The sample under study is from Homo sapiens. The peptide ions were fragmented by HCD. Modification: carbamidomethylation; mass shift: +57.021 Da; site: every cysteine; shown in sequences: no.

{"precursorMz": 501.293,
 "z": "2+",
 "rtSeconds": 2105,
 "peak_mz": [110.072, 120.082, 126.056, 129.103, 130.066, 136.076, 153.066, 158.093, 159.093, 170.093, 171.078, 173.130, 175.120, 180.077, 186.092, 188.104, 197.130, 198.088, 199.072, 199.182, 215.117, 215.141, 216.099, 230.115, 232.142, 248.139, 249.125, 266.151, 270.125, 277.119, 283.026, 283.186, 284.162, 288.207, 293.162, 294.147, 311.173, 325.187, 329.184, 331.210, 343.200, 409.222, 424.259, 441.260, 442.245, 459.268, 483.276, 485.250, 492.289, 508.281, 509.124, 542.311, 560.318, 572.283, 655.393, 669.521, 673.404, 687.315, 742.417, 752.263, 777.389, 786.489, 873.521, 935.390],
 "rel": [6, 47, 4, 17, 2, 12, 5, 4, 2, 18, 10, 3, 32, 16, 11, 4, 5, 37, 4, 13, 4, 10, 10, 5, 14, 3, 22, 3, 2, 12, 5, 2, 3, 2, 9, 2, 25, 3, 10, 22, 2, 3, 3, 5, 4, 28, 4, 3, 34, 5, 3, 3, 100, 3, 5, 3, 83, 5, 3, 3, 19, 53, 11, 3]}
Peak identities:
ion	m/z
y1-NH3	158.093
y1	175.120
a2	188.104
internal LT-H2O	197.130
b2-H2O	198.088
b2-NH3	199.072
y2-NH3	215.117
internal LT	215.141
b2	216.099
internal TQ	230.115
y2	232.142
b3-H2O	311.173
internal LTQ-H2O	325.187
b3	329.184
y3	331.210
internal LTQ	343.200
b4-H2O	424.259
y4-H2O	441.260
y4-NH3	442.245
y4	459.268
precursor-H2O^2	492.289
y5-H2O	542.311
y5	560.318
y6-H2O	655.393
y6	673.404
y7	786.489
y8	873.521
Call: QSILTQVGR, firm
Protein's organism: Homo sapiens | Neutral mass: 1000.571 Da | Stretches of unproven order: none